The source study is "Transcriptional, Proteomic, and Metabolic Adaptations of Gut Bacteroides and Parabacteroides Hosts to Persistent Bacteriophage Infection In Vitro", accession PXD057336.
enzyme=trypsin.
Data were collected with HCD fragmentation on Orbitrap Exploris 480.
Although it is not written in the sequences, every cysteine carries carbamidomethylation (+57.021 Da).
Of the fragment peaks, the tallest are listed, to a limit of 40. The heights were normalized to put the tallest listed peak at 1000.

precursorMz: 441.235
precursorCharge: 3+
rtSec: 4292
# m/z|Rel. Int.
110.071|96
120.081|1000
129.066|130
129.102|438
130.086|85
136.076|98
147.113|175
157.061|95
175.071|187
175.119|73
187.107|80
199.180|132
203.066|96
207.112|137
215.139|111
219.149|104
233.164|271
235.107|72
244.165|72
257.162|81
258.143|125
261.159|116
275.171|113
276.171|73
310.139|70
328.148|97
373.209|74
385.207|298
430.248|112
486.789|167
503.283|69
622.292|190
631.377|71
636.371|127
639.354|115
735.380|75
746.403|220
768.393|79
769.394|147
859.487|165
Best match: N[Deamidated]SFLIDKLDQK [98%]
Chemical formula: C59H96N14O20 | Monoisotopic mass: 1320.6925 Da | Backbone bonds with an ion: 8 of 10 | Observed mass: 1320.683 Da
Identified fragments: 120.081 [immonium F], 129.102 [y1-H2O], 130.086 [y1-NH3], 147.113 [y1], 175.071 [a2], 203.066 [b2], 207.112 [internal SF-CO], 233.164 [internal FL-CO], 235.107 [internal SF], 257.162 [y2-H2O], 258.143 [y2-NH3], 261.159 [internal FL], 275.171 [y2], 430.248 [y7(2+)], 486.789 [y8(2+)], 503.283 [y4], 631.377 [y5], 746.403 [y6], 859.487 [y7]